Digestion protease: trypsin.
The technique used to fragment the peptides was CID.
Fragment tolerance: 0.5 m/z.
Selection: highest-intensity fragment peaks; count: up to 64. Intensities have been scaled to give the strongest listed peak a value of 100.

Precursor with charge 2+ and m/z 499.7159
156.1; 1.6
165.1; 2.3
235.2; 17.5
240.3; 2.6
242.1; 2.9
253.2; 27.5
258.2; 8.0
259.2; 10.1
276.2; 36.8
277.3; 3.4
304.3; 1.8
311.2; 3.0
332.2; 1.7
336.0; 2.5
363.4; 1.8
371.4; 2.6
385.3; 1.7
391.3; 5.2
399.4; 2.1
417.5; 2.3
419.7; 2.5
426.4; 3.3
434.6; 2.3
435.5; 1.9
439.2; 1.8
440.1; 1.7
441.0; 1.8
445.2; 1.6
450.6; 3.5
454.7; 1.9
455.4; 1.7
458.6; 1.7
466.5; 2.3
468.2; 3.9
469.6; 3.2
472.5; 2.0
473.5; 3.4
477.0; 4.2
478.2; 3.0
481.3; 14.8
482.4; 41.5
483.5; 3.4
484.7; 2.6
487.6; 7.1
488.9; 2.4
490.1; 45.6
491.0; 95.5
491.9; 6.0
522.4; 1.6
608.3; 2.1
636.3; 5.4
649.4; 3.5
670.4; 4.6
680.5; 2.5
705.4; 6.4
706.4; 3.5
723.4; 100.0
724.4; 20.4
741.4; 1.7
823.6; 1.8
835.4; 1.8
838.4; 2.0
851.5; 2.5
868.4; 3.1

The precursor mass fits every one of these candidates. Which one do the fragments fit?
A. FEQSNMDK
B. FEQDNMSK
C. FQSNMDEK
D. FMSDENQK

C
Match counts for b and y ions: 4 for A, 4 for B, 10 for C and 5 for D.

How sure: firm
Assignments:
  258.2 b2-H2O+ or y2-H2O+
  259.2 y2-NH3+ or b2-NH3+
  276.2 y2+ or b2+
  391.3 y3+
  491.0 p-H2O++
  608.3 b5+
  636.3 y5+
  723.4 y6+
  724.4 y6+ 13C
  851.5 y7+